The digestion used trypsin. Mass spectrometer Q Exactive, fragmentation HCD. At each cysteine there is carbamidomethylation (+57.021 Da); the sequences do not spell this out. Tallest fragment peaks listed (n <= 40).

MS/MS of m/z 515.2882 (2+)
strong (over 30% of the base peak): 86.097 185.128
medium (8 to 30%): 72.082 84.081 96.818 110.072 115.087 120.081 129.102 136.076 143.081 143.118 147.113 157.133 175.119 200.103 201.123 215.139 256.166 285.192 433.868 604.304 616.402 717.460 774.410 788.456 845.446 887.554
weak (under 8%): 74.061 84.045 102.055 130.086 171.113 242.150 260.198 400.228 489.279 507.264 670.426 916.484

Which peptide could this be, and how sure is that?
LAAGLDNVTR
Assignment confidence: 99%

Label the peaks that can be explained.
immonium V (72.08) | immonium T (74.06) | immonium L/I (86.10) | internal AA-CO (115.09) | internal AA (143.08) | internal GL-CO (143.12) | a2 (157.13) | internal GL (171.11) | y1 (175.12) | b2 (185.13) | internal AAG (200.10) | internal VT (201.12) | internal AGL (242.15) | b3 (256.17) | y4 (489.28) | y5 (604.30) | y7 (774.41) | y8 (845.45) | y9 (916.48)